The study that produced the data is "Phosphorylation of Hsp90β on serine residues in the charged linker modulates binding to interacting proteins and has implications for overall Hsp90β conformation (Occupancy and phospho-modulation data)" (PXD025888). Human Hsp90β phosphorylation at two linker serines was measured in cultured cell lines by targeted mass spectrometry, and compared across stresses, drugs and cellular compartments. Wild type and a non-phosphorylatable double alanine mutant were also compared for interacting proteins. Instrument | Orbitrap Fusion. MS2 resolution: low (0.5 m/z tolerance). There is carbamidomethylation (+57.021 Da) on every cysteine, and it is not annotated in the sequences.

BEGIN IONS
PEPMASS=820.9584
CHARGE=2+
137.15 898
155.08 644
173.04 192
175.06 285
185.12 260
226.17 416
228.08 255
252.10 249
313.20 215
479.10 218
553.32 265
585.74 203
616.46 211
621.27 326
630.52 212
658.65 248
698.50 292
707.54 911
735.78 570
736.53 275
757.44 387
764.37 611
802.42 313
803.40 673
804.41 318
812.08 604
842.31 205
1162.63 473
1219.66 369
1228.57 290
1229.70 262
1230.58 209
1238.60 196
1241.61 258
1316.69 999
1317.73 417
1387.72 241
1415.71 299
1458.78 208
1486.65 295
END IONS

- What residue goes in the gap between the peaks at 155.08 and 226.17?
  The residue matching the gap of 71.09 is alanine (A), residue mass 71.04.

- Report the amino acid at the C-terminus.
  Lysine, K.

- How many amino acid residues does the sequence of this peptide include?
  Peptide length = 17 residues.

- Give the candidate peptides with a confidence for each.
  LGGPPGPTR[+10.0083]PLTSSSAK[+8.0142] (confidence 99%)

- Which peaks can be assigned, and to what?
  155.08: y(1), 226.17: y(2), 313.20: y(3), 1162.63: y(11), 1219.66: y(12), 1316.69: y(13), 707.54: y(14)^2, 735.78: y(15)^2, 764.37: y(16)^2, 228.08: b(3), 479.10: b(6), 1241.61: b(13), 621.27: b(13)^2, 1415.71: b(15), 1486.65: b(16), 137.15: y(1)-H2O, 698.50: y(14)-H2O^2, 1387.72: a(15), 1458.78: a(16), 812.08: prec-H2O^2, 1317.73: y(13)+i

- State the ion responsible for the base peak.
  The peak at m/z 1316.69 is y(13): the last 13 residues (PGPTRPLTSSSAK), charge 1+.